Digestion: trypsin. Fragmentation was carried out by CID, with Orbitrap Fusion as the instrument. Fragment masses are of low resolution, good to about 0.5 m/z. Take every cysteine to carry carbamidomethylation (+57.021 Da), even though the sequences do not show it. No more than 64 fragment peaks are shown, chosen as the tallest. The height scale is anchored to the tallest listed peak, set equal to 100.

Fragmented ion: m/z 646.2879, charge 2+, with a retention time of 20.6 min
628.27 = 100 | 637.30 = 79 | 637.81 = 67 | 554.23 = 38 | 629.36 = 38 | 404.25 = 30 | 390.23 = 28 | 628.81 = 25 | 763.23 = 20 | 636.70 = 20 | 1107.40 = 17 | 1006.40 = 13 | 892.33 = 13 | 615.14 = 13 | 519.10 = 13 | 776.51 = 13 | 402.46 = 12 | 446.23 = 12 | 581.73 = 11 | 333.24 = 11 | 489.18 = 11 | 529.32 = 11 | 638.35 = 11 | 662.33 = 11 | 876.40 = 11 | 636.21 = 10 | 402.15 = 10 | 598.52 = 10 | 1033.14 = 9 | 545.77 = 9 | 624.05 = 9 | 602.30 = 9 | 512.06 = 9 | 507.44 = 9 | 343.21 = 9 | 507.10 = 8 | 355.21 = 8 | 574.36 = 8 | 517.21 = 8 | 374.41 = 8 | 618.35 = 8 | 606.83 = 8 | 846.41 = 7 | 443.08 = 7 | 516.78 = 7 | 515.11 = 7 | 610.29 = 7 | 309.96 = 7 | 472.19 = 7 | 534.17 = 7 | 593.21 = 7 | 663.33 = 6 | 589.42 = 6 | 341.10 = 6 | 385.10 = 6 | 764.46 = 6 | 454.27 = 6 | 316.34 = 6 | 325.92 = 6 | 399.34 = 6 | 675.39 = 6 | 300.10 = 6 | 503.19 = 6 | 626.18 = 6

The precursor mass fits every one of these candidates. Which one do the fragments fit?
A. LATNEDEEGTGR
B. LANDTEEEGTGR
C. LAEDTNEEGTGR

LATNEDEEGTGR, listed as A. Matched b and y ions stand at 11 for A, 7 for B and 6 for C.

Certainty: very high, 99%
Fragment ions: 333.24 is y3, 390.23 is y4, 512.06 is b5-NH3, 519.10 is y5, 529.32 is b5, 554.23 is y10²⁺, 626.18 is b6-H2O, 637.30 is precursor-H2O²⁺, 763.23 is y7, 892.33 is y8, 1006.40 is y9, 1107.40 is y10